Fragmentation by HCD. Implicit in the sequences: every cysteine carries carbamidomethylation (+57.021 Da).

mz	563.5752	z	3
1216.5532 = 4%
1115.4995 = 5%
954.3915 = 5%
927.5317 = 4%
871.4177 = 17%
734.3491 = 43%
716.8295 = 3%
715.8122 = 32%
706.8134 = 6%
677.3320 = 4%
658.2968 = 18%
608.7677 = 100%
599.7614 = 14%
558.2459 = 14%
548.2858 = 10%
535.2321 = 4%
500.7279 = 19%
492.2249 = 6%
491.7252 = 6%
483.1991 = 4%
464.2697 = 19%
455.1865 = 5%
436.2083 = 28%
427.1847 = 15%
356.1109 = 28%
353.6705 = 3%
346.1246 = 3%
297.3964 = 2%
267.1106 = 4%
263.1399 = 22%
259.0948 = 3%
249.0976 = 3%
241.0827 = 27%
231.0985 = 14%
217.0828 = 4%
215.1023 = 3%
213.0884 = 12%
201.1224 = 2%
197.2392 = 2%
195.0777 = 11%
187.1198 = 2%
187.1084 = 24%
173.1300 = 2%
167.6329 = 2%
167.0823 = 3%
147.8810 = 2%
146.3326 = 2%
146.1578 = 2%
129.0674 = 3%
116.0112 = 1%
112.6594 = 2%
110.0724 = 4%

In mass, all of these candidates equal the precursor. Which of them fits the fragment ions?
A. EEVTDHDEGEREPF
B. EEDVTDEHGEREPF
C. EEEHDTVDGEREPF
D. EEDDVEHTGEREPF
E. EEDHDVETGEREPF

B = EEDVTDEHGEREPF. How many b and y ions does each candidate match? 7 for A, 12 for B, 6 for C, 7 for D and 7 for E.

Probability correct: 0.99
Matched peaks: {"110.07": "immonium H", "173.13": "int(VT-CO)", "187.11": "int(DV-CO)", "201.12": "int(VT)", "215.10": "int(DV)", "217.08": "int(TD)", "231.10": "a2", "241.08": "b2-H2O", "249.10": "int(EH-H2O)", "259.09": "b2", "263.14": "y2", "267.11": "int(EH)", "346.12": "a3", "356.11": "b3-H2O", "436.21": "y7++", "491.73": "y8-H2O++", "492.22": "y8-H2O++ 13C", "500.73": "y8++", "548.29": "y4", "558.25": "y9++", "599.76": "y10-H2O++", "608.77": "y10++", "658.30": "y11++", "677.33": "y5", "706.81": "y12-H2O++", "715.81": "y12++", "734.35": "y6", "871.42": "y7"}